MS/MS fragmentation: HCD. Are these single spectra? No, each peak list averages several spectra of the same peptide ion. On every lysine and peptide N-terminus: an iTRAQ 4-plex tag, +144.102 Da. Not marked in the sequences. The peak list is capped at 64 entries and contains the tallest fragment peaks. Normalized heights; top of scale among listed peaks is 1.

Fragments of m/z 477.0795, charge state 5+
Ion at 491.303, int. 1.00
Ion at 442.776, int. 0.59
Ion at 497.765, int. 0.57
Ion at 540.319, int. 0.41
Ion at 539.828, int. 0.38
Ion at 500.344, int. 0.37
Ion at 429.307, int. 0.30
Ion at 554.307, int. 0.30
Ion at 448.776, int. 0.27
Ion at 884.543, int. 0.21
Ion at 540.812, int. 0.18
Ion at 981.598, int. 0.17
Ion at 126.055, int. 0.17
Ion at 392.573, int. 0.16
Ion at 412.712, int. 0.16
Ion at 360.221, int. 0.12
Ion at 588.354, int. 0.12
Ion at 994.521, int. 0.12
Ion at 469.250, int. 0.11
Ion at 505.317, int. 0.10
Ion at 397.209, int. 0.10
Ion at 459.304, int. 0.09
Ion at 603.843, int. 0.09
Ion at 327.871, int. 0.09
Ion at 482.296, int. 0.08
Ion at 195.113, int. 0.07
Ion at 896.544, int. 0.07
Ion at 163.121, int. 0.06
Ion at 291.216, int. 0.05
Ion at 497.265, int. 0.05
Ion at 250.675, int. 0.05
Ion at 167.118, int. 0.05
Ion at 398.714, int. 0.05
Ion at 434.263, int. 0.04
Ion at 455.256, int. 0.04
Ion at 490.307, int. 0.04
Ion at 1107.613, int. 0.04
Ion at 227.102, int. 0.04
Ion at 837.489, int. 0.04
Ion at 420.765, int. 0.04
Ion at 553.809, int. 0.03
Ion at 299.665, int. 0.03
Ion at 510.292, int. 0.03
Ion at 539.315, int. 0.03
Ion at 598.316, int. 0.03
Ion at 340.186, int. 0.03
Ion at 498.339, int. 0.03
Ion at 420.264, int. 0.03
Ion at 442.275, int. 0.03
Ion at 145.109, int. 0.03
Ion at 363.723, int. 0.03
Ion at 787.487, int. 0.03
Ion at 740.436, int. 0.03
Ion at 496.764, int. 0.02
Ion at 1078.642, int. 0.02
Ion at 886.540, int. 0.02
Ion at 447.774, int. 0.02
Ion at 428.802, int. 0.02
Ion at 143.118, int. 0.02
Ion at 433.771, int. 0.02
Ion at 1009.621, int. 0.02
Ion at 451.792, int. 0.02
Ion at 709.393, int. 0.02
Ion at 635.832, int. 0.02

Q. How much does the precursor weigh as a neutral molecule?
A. It is 2380.361 Da, since (m/z − 1.00728) × 5 gives that value.

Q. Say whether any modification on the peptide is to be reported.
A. Yes. Reportable: phosphorylation on T2.

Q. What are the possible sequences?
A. KT[Phospho]PELGIVPPPPTARPAK, confident, 99%

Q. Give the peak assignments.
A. [(291.216, "y1"), (459.304, "y3"), (787.487, "y6"), (884.543, "y7"), (442.776, "y7++"), (981.598, "y8"), (491.303, "y8++"), (327.871, "y8+++"), (1078.642, "y9"), (539.828, "y9++"), (360.221, "y9+++"), (588.354, "y10++"), (392.573, "y10+++"), (482.296, "y13+++"), (598.316, "b2"), (299.665, "b2++"), (412.712, "b4++"), (469.250, "b5++"), (994.521, "b6"), (497.765, "b6++"), (1107.613, "b7"), (554.307, "b7++"), (603.843, "b8++"), (442.275, "y3-NH3"), (433.771, "y7-H2O++"), (434.263, "y7-NH3++"), (500.344, "b2-H3PO4"), (250.675, "b2-H3PO4++"), (363.723, "b4-H3PO4++"), (420.264, "b5-H3PO4++"), (896.544, "b6-H3PO4"), (448.776, "b6-H3PO4++"), (1009.621, "b7-H3PO4"), (505.317, "b7-H3PO4++"), (167.118, "internal-PP-CO"), (195.113, "internal-PP"), (227.102, "internal-PE"), (340.186, "internal-PEL"), (397.209, "internal-PELG"), (510.292, "internal-PELGI"), (145.109, "whole tag")]